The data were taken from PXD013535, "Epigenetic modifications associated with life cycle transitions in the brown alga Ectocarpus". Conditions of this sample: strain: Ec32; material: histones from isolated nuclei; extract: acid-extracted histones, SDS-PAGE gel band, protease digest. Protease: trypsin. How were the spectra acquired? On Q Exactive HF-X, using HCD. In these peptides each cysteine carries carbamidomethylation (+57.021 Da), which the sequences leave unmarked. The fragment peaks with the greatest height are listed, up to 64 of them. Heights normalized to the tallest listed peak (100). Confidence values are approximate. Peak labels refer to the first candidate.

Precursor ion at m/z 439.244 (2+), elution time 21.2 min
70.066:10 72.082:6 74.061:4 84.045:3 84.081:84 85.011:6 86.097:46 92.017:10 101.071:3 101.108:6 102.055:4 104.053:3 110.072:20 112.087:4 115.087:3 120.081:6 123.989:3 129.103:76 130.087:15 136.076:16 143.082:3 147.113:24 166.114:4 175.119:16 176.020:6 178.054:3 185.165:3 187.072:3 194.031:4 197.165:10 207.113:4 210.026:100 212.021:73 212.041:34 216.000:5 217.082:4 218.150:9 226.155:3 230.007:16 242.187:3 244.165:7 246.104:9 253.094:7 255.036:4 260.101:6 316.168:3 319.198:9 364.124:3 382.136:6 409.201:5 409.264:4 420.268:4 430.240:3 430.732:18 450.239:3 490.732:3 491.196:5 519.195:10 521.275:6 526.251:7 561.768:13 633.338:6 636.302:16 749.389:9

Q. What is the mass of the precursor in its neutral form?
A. That works out to 876.473 Da: (m/z − 1.00728) × 2.

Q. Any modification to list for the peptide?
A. No modification to report.

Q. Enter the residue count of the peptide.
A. Length: 8 residues.

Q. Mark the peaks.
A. 74.061 -> imm T; 84.081 -> imm K-NH3; 86.097 -> imm L/I; 101.108 -> a1; 104.053 -> imm M; 129.103 -> y1-H2O; 130.087 -> y1-NH3; 147.113 -> y1; 218.150 -> y2; 242.187 -> b2; 319.198 -> y3; 430.240 -> precursor-H2O^2+; 430.732 -> precursor-NH3^2+; 450.239 -> y4; 521.275 -> y5; 636.302 -> y6; 749.389 -> y7

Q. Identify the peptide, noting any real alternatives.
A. {"KLDAMTAK": 0.99}

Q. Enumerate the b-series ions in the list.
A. b2.